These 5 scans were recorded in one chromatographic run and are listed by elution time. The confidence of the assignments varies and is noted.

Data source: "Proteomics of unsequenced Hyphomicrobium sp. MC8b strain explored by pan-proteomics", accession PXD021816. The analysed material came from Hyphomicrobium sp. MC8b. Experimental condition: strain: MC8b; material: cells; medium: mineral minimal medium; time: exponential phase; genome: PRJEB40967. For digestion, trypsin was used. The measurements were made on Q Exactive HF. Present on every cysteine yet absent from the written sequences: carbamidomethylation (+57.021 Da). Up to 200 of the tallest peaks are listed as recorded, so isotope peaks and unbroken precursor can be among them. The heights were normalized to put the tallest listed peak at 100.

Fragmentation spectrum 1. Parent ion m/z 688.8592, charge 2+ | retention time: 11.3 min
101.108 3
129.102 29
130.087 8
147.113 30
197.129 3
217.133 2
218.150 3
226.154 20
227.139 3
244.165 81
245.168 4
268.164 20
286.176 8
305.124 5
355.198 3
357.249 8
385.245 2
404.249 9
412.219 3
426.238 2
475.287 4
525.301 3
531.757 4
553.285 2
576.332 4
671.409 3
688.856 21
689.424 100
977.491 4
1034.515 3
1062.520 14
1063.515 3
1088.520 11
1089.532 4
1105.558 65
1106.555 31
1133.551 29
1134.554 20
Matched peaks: none made
Putative peptide: no reliable match

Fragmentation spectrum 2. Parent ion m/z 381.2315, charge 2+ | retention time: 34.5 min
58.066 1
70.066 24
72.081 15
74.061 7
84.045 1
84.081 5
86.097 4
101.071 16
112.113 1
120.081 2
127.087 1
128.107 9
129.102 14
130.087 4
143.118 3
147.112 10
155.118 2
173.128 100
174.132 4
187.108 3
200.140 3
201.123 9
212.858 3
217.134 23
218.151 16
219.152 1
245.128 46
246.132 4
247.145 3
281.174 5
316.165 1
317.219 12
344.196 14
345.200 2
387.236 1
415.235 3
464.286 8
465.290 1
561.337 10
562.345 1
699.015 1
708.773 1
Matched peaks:
173.128	a2
245.128	int(PF)
70.066	Imm-P
217.134	int(PF-CO)
218.151	y2
72.081	Imm-V
344.196	int(VPF)
129.102	y1-H2O
317.219	y3
147.112	y1
561.337	y5
201.123	b2
464.286	y4
74.061	a1
281.174	y5 2+
84.081	Imm-K-NH3
174.132	a2 isotope
246.132	int(PF) isotope
130.087	y1-NH3
247.145	int(FV)
200.140	y2-H2O
415.235	int(PFVA)
120.081	Imm-F
345.200	int(VPF) isotope
219.152	y2 isotope
562.345	y5 isotope
465.290	y4 isotope
Putative peptide: TVPFVAK - 85%

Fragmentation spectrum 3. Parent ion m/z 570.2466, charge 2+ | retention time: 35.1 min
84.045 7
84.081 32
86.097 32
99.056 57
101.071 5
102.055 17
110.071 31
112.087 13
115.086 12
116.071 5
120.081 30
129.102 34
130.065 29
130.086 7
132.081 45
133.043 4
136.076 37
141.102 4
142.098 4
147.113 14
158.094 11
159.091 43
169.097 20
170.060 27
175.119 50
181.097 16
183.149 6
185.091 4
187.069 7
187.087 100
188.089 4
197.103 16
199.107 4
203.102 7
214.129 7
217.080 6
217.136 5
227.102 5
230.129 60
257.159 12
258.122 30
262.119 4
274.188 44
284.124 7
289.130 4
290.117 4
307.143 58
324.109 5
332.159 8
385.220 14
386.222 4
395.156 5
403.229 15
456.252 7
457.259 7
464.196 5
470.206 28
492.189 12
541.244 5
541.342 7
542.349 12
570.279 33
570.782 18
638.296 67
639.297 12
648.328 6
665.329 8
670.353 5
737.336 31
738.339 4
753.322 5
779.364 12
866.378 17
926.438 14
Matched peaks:
638.296	y5
230.129	a2
307.143	y2
159.091	Imm-W
136.076	Imm-Y
129.102	y1-H2O
84.081	Imm-K-NH3
258.122	b2
470.206	y3
102.055	Imm-E
147.113	y1
639.297	y5 isotope
492.189	int(PAYC)
332.159	int(PAY)
84.045	Imm-E-H2O
284.124	int(DPA)
130.086	y1-NH3
753.322	y6
541.244	y4
290.117	y2-NH3
133.043	Imm-C(cam)
289.130	y2-H2O
Putative peptide: AWEDPAYCK - 98%

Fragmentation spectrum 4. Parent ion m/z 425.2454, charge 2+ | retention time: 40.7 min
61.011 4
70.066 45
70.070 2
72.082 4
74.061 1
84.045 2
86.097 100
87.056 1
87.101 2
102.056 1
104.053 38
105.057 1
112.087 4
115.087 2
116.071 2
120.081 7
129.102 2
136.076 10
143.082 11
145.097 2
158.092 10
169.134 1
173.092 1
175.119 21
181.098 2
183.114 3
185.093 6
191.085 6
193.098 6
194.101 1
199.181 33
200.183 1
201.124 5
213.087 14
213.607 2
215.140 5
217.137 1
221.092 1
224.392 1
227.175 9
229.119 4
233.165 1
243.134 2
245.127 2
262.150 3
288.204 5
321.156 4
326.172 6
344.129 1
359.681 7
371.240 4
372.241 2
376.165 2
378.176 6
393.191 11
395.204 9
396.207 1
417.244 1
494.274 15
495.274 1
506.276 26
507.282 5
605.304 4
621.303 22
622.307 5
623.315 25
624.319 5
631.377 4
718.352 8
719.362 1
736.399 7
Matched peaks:
86.097	Imm-L/I
199.181	a2
623.315	y5
175.119	y1
494.274	y4
158.092	y1-NH3
136.076	Imm-Y
395.204	y3
227.175	b2
736.399	y6
193.098	int(GY-CO)
378.176	y3-NH3
201.124	int(EV-CO)
215.140	int(LE-CO)
624.319	y5 isotope
112.087	Imm-R-NH3
321.156	y2-NH3
605.304	y5-H2O
229.119	int(EV)
72.082	Imm-V
87.101	Imm-L/I isotope
243.134	int(LE)
84.045	Imm-E-H2O
221.092	int(GY)
495.274	y4 isotope
396.207	y3 isotope
102.056	Imm-E
200.183	a2 isotope
194.101	int(GY-CO) isotope
Putative peptide: LLEVGYR - 90%

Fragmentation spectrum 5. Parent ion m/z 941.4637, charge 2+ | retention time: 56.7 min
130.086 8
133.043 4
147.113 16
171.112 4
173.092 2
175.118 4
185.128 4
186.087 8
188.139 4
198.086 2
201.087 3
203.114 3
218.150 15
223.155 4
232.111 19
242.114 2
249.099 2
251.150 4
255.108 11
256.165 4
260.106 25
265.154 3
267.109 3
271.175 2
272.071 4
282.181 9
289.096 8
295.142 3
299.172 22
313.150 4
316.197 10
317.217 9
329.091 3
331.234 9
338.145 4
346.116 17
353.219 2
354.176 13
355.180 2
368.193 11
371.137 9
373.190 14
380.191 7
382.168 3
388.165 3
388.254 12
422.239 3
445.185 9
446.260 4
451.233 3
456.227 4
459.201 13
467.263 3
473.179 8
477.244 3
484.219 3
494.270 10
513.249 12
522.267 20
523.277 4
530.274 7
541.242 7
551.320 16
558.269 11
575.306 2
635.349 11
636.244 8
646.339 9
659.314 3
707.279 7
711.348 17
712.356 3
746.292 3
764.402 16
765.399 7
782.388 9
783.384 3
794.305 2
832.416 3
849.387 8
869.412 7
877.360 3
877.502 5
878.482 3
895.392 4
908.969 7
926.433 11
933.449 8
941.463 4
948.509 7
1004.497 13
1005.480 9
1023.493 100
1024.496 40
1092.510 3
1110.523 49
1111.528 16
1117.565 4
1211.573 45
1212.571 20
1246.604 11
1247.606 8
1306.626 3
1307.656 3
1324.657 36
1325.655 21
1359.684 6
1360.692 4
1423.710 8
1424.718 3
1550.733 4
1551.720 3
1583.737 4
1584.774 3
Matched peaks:
1023.493	y10
1110.523	y11
1211.573	y12
1024.496	y10 isotope
1324.657	y13
260.106	int(CV)
299.172	b3
1325.655	y13 isotope
1212.571	y12 isotope
232.111	int(CV-CO)
711.348	y6
346.116	int(GQC)
551.320	y5
147.113	y1
1111.528	y11 isotope
373.190	int(CVL)
459.201	b4
388.254	y4
558.269	b5
926.433	y9
782.388	y7
445.185	int(GQCV)
317.217	y3
1005.480	y10-H2O
130.086	y1-NH3
636.244	int(PGSACY)
289.096	int(QC)
186.087	int(GQ)
1423.710	y14
473.179	int(PGSAC)
541.242	b5-NH3
530.274	a5
869.412	y8
941.463	precursor 2+
1583.737	y15
133.043	Imm-C(cam)
171.112	b2
313.150	int(PGSA)
1424.718	y14 isotope
1092.510	y11-H2O
712.356	y6 isotope
1306.626	y13-H2O
783.384	y7 isotope
388.165	int(QCV)
271.175	a3
242.114	int(SPG)
Putative peptide: IGQCVLTSPGSACYAGLK - 95%